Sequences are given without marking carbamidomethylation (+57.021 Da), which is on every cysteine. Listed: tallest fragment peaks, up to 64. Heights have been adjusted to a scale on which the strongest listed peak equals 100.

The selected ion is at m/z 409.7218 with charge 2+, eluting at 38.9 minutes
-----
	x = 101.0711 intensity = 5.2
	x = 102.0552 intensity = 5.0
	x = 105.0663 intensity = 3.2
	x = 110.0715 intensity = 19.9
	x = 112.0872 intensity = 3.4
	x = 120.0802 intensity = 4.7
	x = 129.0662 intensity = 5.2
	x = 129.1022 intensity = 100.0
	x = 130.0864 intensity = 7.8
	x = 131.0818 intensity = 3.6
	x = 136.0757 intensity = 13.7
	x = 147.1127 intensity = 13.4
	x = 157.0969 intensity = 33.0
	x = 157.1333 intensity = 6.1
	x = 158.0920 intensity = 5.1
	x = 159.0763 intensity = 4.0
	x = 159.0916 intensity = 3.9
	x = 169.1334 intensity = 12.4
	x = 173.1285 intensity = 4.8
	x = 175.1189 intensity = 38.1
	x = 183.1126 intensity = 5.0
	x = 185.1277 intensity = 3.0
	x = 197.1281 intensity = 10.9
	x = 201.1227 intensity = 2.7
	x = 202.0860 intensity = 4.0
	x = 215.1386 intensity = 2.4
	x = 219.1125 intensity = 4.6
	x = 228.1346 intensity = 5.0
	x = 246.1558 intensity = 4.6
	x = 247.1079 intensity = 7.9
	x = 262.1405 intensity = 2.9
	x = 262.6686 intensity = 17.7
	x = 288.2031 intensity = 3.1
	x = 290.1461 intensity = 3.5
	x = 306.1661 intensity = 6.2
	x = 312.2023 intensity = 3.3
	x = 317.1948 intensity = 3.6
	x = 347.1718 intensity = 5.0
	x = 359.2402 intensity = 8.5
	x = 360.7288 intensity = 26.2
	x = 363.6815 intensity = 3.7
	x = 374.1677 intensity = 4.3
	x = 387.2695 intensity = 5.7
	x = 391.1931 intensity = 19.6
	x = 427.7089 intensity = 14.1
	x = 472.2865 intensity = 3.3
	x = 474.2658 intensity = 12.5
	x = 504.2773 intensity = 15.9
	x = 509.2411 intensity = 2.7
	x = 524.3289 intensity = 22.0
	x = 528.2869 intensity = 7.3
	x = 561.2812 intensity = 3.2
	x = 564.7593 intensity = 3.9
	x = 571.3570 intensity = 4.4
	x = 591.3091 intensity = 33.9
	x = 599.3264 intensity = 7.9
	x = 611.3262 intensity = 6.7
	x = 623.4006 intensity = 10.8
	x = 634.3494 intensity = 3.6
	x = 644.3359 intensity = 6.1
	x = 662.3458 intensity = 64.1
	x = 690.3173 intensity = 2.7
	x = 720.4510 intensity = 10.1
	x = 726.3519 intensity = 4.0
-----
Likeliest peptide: GVASITDR (prob. 99%)
Modified residues: none; Elemental formula: C33H59N11O13; Theoretical neutral mass: 817.4294 Da; Intensity explained: 50%; Bond coverage: 6 of 7; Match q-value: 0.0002; From protein: Lactase/phlorizin hydrolase (Lct, F8VPT3); Position in protein: 1709-1716; Organism: Mus musculus; Residues whose order the peaks leave open: G1-V2
Peak labels: 175.1189 is y1; 290.1461 is y2; 391.1931 is y3; 504.2773 is y4; 591.3091 is y5; 662.3458 is y6; 157.0969 is b2; 228.1346 is b3; 158.0920 is y1-17; 374.1677 is y3-17; 129.1022 is a2; 131.0818 is int(AS-28); 159.0763 is int(AS); 173.1285 is int(SI-28); 183.1126 is int(SI-18); 201.1227 is int(SI); 215.1386 is int(IT); 112.0872 is R-17 immonium
Another precursor seems to contribute: VPVHVIR/2 at m/z 410.26, with 197.1281 is b2; 288.2031 is y2; 387.2695 is y3; 524.3289 is y4; 623.4006 is y5; 720.4510 is y6

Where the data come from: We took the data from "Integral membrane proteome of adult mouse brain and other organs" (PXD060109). The sample was prepared from Mus musculus. Proteins were proteolysed with trypsin.